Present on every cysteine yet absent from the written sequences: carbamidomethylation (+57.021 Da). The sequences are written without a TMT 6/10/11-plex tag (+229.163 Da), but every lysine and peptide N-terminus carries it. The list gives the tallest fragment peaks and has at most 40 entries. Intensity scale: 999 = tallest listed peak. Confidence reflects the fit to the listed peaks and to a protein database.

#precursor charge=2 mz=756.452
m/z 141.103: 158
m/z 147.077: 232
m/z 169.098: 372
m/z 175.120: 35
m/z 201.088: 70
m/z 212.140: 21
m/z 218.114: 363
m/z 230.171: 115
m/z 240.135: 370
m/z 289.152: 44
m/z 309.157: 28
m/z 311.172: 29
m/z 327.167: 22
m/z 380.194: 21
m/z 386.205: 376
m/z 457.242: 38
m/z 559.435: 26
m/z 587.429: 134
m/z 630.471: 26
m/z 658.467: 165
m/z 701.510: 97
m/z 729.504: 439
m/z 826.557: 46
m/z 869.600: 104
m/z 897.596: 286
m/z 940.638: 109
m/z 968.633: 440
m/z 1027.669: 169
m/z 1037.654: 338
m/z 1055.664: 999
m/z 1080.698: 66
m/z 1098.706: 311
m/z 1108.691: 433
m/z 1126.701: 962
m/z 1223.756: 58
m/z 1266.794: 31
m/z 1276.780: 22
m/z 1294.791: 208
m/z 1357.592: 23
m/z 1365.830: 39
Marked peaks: {"y1": 147.077, "y2": 218.114, "y3": 289.152, "y4": 386.205, "y5": 457.242, "b1": 587.429, "b2": 658.467, "b3": 729.504, "b4": 826.557, "b5": 897.596, "b6": 968.633, "b7": 1055.664, "b8": 1126.701, "b9": 1223.756, "b10": 1294.791, "b11": 1365.830, "y2-17": 201.088, "b7-18": 1037.654, "b8-18": 1108.691, "b10-18": 1276.780, "a1": 559.435, "a2": 630.471, "a3": 701.510, "a5": 869.600, "a6": 940.638, "a7": 1027.669, "a8": 1098.706, "a10": 1266.794, "int AP-28": 141.103, "int AP": 169.098, "int AAP": 240.135, "int AAPA": 311.172, "int PAAS": 327.167, "intact tag": 230.171}
Best match: KAAPAASAPAAQ (confidence 99%)
Modifications: only the fixed ones
Formula: C61[13C]8H116N16[15N]2O19
Theoretical neutral mass: 1510.8873 Da
Intensity explained: 98%
Bonds covered: 11 of 11
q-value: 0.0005
Protein: Uncharacterized protein (H16_A3058, Q0K788)
Location: 56-67
Order taken from the database: none

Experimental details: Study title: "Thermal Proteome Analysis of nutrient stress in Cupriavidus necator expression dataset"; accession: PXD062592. organism=Cupriavidus necator H16. Recorded for this sample: strain: H16; material: cells. The proteins had been digested by trypsin. What were the spectra measured on? Q Exactive. Charge deconvolution was applied to those fragments whose charge was readable.